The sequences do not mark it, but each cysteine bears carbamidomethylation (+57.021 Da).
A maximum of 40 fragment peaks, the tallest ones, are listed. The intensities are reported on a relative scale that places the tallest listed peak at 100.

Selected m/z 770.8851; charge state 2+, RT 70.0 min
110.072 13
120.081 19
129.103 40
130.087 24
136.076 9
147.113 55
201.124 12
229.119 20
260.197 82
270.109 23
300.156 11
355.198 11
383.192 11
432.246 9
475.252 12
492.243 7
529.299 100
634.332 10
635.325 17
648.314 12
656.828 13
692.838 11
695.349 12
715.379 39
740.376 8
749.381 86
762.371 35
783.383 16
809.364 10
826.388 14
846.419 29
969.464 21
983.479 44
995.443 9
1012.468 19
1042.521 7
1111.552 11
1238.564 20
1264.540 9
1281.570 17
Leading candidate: (+43.01)-IDASKHMWPGDIK (45%); else (+43.01)-LDASKHMWPGDIK (45%)
These differ only by I and L, which have the same mass.
Observed mass: 1539.756 Da
Labelled peaks, taking the likeliest candidate:
y5: 529.299
y2: 260.197
y1: 147.113
y8: 983.479
a1: 129.103
y6: 715.379
precursor-NH3++: 762.371
y7: 846.419
y1-NH3: 130.087
internal PGD: 270.109
internal DI: 229.119
b8: 1012.468
b11: 1281.570
y11++: 635.325
b7: 826.388
H immonium: 110.072
b6: 695.349
internal DI-CO: 201.124
y12++: 692.838
internal PGDI: 383.192
b7-NH3: 809.364
y4: 432.246
b8-NH3: 995.443
b11-NH3: 1264.540
y8++: 492.243

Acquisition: Organism(s): Homo sapiens. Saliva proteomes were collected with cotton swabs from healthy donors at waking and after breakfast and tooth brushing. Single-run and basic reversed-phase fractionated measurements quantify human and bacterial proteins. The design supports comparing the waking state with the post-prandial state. Sample details: material: saliva; clinical group: healthy; fraction: 2. Cleavage enzyme: trypsin. Fragmentation was carried out by HCD.